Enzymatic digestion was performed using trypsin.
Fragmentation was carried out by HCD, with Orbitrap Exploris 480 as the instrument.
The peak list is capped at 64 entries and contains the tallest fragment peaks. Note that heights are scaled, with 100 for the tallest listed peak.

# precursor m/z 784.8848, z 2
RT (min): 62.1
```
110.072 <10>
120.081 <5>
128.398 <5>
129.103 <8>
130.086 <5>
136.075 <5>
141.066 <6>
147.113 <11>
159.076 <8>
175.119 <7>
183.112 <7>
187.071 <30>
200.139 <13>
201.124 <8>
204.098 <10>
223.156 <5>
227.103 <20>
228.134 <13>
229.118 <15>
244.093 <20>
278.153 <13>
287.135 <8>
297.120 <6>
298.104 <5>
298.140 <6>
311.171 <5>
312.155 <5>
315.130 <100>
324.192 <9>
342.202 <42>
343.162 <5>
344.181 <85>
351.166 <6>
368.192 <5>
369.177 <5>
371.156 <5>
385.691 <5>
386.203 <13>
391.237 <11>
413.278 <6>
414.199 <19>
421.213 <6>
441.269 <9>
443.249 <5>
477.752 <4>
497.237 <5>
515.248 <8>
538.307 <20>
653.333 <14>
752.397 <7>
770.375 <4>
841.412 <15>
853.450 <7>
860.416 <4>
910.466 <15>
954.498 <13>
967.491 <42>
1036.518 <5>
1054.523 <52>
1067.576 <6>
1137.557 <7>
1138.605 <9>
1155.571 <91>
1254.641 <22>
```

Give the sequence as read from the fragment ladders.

The precursor m/z of 784.8848 at charge 2+ translates to a neutral mass of 1567.755 Da.

In the y series, reading runs from the C-terminus and begins at water plus a proton (19.018):
y1 147.113: +128.095 = K
y2 278.153: +131.040 = M
y3 391.237: +113.084 = L/I
y4 538.307: +147.070 = F
y5 653.333: +115.026 = D
y6 752.397: +99.064 = V
y7 853.450: +101.053 = T
y8 910.466: +57.016 = G
y9 967.491: +57.025 = G
y10 1054.523: +87.032 = S
y11 1155.571: +101.048 = T
y12 1254.641: +99.070 = V
From the final y ion to the whole peptide (MH+): 314.12 = a gap consistent with Q + W

With a proton (1.007) as the starting point, the b ladder from the N-terminus reads:
b(n) 187.071: +186.064 = a gap consistent with W, or A + D, or E + G
b(n) 315.130: +128.059 = Q
b(n) 414.199: +99.069 = V
b(n) 515.248: +101.049 = T

Together the steps give <186.064>QVTSGGTVDFLMK, with each open stretch written as its mass. L stands for leucine or isoleucine, which have the same mass.

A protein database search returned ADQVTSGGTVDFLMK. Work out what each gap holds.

186.064 = AD (calculated 186.064)
Total: 1567.755 Da calculated, 1567.755 Da from the precursor.

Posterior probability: 99%
Peak identities: 147.113 y1 | 278.153 y2 | 391.237 y3 | 538.307 y4 | 653.333 y5 | 752.397 y6 | 853.450 y7 | 910.466 y8 | 967.491 y9 | 1054.523 y10 | 1155.571 y11 | 1254.641 y12 | 187.071 b2 | 315.130 b3 | 414.199 b4 | 515.248 b5 | 129.103 y1-H2O | 130.086 y1-NH3 | 1036.518 y10-H2O | 1137.557 y11-H2O | 297.120 b3-H2O | 298.104 b3-NH3 | 497.237 b5-H2O | 159.076 a2 | 287.135 a3 | 386.203 a4 | 183.112 int VT-H2O | 200.139 int QV-CO | 201.124 int VT | 228.134 int QV | 244.093 int DQ | 343.162 int DQV | 120.081 immonium F